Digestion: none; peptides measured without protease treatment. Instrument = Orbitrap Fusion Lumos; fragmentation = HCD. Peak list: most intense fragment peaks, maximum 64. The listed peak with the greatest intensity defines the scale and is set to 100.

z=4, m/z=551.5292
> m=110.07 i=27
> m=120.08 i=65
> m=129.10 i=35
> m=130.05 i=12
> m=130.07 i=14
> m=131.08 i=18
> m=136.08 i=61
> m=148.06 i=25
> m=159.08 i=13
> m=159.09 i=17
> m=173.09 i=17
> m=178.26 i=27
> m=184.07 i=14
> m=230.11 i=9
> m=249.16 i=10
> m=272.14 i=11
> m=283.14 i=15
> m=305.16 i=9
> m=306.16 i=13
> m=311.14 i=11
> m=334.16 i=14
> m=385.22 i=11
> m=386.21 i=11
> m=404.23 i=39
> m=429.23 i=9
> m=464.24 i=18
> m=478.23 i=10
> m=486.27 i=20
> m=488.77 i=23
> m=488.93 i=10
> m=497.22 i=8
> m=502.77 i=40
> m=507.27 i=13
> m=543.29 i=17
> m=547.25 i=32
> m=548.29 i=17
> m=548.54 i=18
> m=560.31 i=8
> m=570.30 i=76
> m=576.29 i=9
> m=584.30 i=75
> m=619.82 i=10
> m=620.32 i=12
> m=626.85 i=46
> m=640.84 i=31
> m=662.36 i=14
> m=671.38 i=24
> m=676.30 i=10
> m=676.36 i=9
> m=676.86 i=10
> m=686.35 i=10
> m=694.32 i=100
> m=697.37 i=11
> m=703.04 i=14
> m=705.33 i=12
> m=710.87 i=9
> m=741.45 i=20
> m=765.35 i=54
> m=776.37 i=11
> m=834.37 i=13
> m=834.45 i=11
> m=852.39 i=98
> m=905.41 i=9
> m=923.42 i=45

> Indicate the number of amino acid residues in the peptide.
18 residues long.

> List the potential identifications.
DRITGKWFYIASAFRNEE
Chance of being right: 99%
Other candidates: n/a

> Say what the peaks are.
y1 +E at 148.06, y4 +RNE at 547.25, y5 +F at 694.32, y6 +A at 765.35, y7 +S at 852.39, y8 +A at 923.42, b2 +DR at 272.14, b3 +I at 385.22, b4 +T at 486.27, b5 +G at 543.29, b6 +K at 671.38, b7(2+) +W at 429.23, b8(2+) +F at 502.77, b9(2+) +Y at 584.30, b10(2+) +I at 640.84, b11(2+) +A at 676.36, y1-H2O at 130.05, y5-H2O at 676.30, y7-H2O at 834.37, y8-H2O at 905.41, b12-H2O(2+) at 710.87, int(TG-CO) at 131.08, int(TG) at 159.08, int(ASA) at 230.11, int(FY-CO) at 283.14, int(WF-CO) at 306.16, int(FY) at 311.14, int(WF) at 334.16, int(WFY) at 497.22, F immonium at 120.08, Y immonium at 136.08, W immonium at 159.09, b11(2+)+i at 676.86